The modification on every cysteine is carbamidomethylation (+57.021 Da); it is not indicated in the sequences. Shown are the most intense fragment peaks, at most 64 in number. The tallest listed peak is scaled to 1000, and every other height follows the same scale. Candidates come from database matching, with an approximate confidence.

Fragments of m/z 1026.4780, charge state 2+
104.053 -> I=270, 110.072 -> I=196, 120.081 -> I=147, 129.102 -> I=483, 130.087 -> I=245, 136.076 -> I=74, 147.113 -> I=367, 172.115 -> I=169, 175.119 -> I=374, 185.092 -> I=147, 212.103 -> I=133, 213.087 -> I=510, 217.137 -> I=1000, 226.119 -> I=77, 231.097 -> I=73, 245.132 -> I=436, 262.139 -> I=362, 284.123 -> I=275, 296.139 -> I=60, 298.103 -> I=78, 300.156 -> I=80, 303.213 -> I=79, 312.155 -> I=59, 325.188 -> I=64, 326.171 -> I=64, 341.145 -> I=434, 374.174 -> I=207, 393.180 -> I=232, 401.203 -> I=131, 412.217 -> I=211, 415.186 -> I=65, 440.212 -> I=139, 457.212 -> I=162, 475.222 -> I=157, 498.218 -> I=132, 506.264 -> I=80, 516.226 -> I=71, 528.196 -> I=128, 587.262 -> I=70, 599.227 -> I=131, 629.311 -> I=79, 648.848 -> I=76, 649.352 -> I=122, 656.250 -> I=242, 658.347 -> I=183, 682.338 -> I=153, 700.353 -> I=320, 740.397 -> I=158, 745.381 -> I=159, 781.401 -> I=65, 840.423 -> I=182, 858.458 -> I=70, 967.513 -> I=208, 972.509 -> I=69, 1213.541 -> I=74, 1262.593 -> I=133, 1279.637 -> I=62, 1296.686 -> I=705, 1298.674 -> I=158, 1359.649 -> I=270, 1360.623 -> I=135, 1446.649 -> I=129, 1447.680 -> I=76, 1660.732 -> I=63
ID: MLETMSPEIRDENIMDK (prob. 99%)
Modified residues: none
Bonds covered: 9 of 16
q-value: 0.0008
Neutral mass: 2050.941 Da
Order taken from the database: M1-L2, M5-S6, E8-N13
Explained peaks:
y1: 147.11
y2: 262.14
y3: 393.18
y4: 506.26
y10: 1262.59
y11: 1359.65
b2: 245.13
b3: 374.17
b4: 475.22
y1-H2O: 129.10
y1-NH3: 130.09
b4-H2O: 457.21
a2: 217.14
M immonium: 104.05

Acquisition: The analysed material came from Neurospora crassa. Digest: trypsin. Tandem mass spectra were obtained on Q Exactive.